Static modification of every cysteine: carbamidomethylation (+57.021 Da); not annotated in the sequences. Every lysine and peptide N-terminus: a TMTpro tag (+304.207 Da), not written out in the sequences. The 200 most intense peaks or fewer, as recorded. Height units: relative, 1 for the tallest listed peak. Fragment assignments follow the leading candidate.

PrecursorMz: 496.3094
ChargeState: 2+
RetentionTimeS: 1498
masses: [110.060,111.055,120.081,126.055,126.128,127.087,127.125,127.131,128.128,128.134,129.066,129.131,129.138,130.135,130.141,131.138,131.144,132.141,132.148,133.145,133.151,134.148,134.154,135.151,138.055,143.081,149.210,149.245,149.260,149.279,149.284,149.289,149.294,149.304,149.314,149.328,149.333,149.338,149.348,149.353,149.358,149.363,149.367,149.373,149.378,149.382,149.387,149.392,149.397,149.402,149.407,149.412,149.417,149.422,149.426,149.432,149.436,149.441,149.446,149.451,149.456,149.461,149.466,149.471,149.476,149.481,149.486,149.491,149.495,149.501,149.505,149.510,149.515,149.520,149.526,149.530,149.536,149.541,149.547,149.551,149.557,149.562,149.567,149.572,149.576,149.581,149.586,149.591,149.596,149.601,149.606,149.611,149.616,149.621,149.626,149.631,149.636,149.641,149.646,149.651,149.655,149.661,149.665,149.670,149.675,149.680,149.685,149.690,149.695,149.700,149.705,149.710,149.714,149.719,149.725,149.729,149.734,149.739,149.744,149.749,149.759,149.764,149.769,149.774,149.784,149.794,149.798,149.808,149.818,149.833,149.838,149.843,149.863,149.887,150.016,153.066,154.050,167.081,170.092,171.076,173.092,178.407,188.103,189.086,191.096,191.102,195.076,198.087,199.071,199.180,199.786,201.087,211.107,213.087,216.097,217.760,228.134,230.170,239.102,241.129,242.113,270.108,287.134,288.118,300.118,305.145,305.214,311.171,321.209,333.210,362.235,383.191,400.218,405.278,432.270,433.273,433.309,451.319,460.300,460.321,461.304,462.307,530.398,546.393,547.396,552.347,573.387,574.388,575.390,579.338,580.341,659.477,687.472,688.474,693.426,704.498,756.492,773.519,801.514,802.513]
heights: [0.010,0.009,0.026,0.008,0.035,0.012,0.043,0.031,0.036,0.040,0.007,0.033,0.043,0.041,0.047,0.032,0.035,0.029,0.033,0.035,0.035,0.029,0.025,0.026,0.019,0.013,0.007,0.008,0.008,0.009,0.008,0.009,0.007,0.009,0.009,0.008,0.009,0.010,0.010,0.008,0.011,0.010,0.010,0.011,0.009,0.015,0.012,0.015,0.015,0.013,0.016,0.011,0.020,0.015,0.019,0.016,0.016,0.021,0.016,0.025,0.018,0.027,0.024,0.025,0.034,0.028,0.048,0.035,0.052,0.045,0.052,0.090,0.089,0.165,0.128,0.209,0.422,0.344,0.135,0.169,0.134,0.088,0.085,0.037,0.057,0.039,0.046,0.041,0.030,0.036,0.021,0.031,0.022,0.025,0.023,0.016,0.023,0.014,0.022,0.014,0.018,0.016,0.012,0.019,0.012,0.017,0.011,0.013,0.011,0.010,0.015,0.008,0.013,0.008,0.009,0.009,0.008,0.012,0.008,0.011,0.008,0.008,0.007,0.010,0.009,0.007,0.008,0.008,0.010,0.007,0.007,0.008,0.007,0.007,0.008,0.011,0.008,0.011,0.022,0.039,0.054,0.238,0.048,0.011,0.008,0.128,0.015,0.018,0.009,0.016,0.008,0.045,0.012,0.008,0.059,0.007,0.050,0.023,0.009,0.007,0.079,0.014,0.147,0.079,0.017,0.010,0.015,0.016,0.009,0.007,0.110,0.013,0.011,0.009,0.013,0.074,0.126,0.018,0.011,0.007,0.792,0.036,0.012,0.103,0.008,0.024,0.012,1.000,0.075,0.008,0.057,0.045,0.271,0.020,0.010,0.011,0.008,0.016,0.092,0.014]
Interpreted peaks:
191.102,y2
305.145,y3
362.235,b1
461.304,b2
574.388,b3
687.472,b4
801.514,b5
173.092,y2-H2O
287.134,y3-H2O
288.118,y3-NH3
400.218,y4-H2O
433.309,a2
546.393,a3
659.477,a4
773.519,a5
188.103,NT-CO internal
198.087,NT-H2O internal
216.097,NT internal
228.134,IN internal
305.214,tag ion
126.128,reporter
127.125,reporter
127.131,reporter
128.128,reporter
128.134,reporter
129.131,reporter
129.138,reporter
130.135,reporter
130.141,reporter
131.138,reporter
131.144,reporter
132.141,reporter
132.148,reporter
133.145,reporter
133.151,reporter
134.148,reporter
134.154,reporter
135.151,reporter
462.307,b2 isotope
547.396,a3 isotope
575.390,b3 isotope
688.474,b4 isotope
802.513,b5 isotope
Proposed peptide: GVIINTA
Certainty: probable, 85%
Mods: only the fixed ones
Mass error: +0.8 ppm
Explained intensity: 45%
Protein match: 3-hydroxyacyl-CoA dehydrogenase type-2 (HSD17B10, Q99714)
Residues: 148-154
Species: Homo sapiens
Observed mass: 990.604 Da
Termini: one end was not made by the enzyme

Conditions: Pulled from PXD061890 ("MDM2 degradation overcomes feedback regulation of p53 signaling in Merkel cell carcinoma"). Species: Homo sapiens. Proteolytic enzyme: trypsin. Spectra were acquired by HCD fragmentation; the instrument was Orbitrap Fusion Lumos.